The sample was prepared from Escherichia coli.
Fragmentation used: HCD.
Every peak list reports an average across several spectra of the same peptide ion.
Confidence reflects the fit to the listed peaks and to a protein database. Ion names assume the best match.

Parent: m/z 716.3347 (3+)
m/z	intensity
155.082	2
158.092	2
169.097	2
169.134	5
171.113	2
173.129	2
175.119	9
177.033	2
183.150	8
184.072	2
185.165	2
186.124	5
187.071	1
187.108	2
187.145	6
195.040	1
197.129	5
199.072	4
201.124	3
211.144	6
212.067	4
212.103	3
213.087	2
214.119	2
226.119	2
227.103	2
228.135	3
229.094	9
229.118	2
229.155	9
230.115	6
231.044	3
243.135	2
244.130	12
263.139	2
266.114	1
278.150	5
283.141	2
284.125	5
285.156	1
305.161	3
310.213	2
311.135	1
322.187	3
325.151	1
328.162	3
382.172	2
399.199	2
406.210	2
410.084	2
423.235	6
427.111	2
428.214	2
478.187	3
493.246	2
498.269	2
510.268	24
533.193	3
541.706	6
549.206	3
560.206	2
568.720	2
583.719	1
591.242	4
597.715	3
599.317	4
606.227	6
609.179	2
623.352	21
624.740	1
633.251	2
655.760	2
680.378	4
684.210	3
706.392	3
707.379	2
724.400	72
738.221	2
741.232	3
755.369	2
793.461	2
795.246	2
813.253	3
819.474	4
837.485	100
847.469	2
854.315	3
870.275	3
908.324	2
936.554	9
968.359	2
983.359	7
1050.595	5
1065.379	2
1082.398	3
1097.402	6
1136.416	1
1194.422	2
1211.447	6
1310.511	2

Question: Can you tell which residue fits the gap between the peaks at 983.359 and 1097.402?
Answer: The spacing comes out at 114.043. That corresponds to asparagine (N), residue mass 114.043.

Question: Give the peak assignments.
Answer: y1 +R (175.119); y2 +F (322.187); y3 +T (423.235); y4 +S (510.268); y5 +L (623.352); y6 +T (724.400); y7 +I (837.485); y8 +V (936.554); y9 +N (1050.595); b4 (684.210); b5 +E (813.253); b6 +G (870.275); b7 +L (983.359); b8 +N (1097.402); b9 +N (1211.447); b10 +V (1310.511); y1-NH3 (158.092); y2-NH3 (305.161); y3-NH3 (406.210); y4-NH3 (493.246); y6-H2O (706.392); y6-NH3 (707.379); y7-H2O (819.474); b5-H2O (795.246); b9-NH3 (1194.422); int(GL) (171.113); int(LS-CO) (173.129); int(NV-CO) (186.124); int(EG) (187.071); int(LS) (201.124); int(NV) (214.119); int(LN) (228.135); int(NN) (229.094); int(GLN) (285.156); int(NNV) (328.162); int(GLNN) (399.199)

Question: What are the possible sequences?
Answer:
* FC(+305.07)GAEGLNNVITLSTFR | 99%